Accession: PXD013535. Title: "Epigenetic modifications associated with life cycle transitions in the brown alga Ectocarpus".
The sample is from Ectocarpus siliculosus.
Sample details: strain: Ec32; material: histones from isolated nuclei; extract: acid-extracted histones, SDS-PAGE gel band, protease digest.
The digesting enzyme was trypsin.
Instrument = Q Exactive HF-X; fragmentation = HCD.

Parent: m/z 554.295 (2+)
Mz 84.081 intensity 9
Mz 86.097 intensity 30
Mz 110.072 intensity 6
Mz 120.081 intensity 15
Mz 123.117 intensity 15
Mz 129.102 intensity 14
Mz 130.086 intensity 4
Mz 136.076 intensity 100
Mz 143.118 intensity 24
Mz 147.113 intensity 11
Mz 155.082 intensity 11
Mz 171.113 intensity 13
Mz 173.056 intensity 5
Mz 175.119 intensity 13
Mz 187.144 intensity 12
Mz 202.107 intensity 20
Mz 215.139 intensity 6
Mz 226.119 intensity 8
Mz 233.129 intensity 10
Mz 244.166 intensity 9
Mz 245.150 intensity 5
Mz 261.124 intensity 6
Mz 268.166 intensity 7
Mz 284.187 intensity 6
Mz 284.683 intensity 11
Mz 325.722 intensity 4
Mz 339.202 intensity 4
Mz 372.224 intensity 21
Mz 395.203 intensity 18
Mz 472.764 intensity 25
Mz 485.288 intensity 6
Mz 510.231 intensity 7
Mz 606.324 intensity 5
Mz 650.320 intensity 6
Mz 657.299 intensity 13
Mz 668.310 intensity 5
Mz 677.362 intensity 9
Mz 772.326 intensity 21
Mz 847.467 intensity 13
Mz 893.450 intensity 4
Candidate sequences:
* YPGLASFPQK	99%
PTMs: none; Chemical formula: C53H78N12O14; Matched intensity: 64%; Bond coverage: 6 of 9; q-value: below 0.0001; Source protein: plant cystathionine gamma-synthase (CGL, D8LJS6); Residues: 291-300; Protein's organism: Ectocarpus siliculosus; Observed mass: 1106.575 Da
Fragment ions:
136.076	imm Y
86.097	imm L/I
472.764	y9^2
143.118	internal GL-CO
372.224	y3
120.081	imm F
129.102	y1-H2O
847.467	y8
171.113	internal GL
147.113	y1
155.082	internal PG
233.129	a2
677.362	y6
84.081	imm K-NH3
226.119	internal PQ
268.166	internal PGL
261.124	b2
606.324	y5
339.202	internal PGLA
130.086	y1-NH3
Probable second peptide in the scan: DGYDFDGYR (2+), giving b2 173.056, y1 175.119, y3 395.203, y4 510.231, y5 657.299, y6 772.326